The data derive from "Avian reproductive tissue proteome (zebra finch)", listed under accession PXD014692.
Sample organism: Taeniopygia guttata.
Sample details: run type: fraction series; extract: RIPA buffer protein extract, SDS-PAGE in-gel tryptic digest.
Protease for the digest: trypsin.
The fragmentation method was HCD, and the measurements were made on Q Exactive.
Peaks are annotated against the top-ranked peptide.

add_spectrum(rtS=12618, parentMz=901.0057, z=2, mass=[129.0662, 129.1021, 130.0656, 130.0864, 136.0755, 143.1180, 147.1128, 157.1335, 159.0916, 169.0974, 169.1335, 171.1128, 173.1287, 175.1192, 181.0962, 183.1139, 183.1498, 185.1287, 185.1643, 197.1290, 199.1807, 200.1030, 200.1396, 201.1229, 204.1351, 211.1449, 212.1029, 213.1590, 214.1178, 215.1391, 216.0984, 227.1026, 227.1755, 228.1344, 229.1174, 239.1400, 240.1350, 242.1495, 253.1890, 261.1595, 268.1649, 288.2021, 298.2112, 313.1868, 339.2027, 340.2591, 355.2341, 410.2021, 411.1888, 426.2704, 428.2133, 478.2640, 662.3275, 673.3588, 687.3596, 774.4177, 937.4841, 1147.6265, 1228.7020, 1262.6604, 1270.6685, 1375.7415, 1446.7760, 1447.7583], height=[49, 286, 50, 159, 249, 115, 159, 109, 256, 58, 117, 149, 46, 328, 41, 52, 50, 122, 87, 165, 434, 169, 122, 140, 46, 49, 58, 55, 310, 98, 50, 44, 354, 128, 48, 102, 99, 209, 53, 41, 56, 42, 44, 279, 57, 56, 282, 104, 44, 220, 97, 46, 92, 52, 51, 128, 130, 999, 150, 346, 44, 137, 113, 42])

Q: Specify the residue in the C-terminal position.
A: Arginine (R).

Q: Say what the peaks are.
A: 1147.6265 -> y9, 199.1807 -> a2, 227.1755 -> b2, 1262.6604 -> y10, 175.1192 -> y1, 355.2341 -> b3, 313.1868 -> int(LQA), 136.0755 -> immonium Y, 426.2704 -> b4, 242.1495 -> int(LQ), 200.1030 -> int(QA), 201.1229 -> int(LD-CO), 1375.7415 -> y11, 937.4841 -> y7, 228.1344 -> int(NL), 200.1396 -> int(NL-CO), 185.1287 -> int(AL), 1446.7760 -> y12, 157.1335 -> int(AL-CO), 428.2133 -> int(QALD), 183.1498 -> int(PL-CO), 211.1449 -> int(PL), 229.1174 -> int(LD), 288.2021 -> y2

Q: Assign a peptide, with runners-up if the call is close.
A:
* LLQALDPLYMIQNLR: 99%

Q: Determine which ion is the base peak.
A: The signal at m/z 1147.6265 is annotated y9: the last 9 residues (PLYMIQNLR), charge 1+.

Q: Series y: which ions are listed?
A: y1, y2, y7, y9, y10, y11 and y12.